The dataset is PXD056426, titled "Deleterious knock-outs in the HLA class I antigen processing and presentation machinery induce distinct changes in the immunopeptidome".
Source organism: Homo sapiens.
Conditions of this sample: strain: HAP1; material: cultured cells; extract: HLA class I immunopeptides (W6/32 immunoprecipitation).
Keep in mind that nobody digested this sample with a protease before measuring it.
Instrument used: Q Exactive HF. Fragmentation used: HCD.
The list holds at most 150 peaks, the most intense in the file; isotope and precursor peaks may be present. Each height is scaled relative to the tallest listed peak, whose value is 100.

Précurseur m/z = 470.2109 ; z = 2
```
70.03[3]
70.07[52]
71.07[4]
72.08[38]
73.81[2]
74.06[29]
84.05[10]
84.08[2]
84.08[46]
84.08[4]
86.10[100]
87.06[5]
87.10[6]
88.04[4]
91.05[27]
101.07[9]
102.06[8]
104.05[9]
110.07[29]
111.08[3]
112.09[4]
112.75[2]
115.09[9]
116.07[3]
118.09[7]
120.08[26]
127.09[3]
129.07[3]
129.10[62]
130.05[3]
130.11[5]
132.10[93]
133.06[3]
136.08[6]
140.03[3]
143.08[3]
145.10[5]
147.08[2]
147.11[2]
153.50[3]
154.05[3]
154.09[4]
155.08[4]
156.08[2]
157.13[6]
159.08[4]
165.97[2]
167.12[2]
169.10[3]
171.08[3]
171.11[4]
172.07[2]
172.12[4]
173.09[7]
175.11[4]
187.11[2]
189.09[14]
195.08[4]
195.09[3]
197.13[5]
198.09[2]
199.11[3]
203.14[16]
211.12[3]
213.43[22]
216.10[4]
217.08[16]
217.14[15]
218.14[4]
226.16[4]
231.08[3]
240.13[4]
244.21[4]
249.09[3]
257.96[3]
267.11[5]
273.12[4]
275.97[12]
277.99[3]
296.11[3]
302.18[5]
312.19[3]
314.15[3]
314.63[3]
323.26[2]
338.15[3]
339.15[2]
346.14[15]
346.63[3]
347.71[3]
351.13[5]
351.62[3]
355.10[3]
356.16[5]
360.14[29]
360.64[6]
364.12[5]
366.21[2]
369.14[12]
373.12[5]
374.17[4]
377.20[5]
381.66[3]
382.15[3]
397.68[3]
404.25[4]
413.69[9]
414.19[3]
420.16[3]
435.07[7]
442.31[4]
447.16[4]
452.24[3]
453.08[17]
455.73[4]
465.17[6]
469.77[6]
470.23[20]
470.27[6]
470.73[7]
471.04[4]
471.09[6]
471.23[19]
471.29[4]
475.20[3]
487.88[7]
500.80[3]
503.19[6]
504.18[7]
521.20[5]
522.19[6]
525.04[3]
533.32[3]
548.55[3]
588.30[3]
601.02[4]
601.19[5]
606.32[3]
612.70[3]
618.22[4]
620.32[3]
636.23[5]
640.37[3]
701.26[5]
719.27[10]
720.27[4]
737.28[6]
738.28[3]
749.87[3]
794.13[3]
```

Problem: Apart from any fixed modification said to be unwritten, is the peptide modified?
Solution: Yes, modified as follows: oxidation on M3.

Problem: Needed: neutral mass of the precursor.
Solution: With 1.00728 as the proton mass, (m/z − 1.00728) × 2 = 938.407 Da.

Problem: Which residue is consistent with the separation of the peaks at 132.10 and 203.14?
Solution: Delta = 71.04; match: alanine (A) (residue mass 71.04).

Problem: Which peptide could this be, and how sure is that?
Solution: SEM[Oxidation]TGNTAL (99%)

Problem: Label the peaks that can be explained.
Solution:
74.06	imm. T
84.05	imm. E-H2O
86.10	imm. L/I
87.06	imm. N
87.10	imm. L/I 13C
102.06	imm. E
104.05	imm. M
132.10	y1
189.09	a2
203.14	y2
217.08	b2
273.12	int(TGN)
364.12	b3
374.17	int(TGNT)
420.16	int(M[Oxidation]TGN)
447.16	b4-H2O
465.17	b4
504.18	b5-H2O
522.19	b5
618.22	b6-H2O
636.23	b6
719.27	b7-H2O
720.27	b7-H2O 13C
737.28	b7
738.28	b7 13C

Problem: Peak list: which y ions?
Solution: y1 and y2.

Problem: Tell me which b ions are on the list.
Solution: b2, b3, b4, b5, b6 and b7.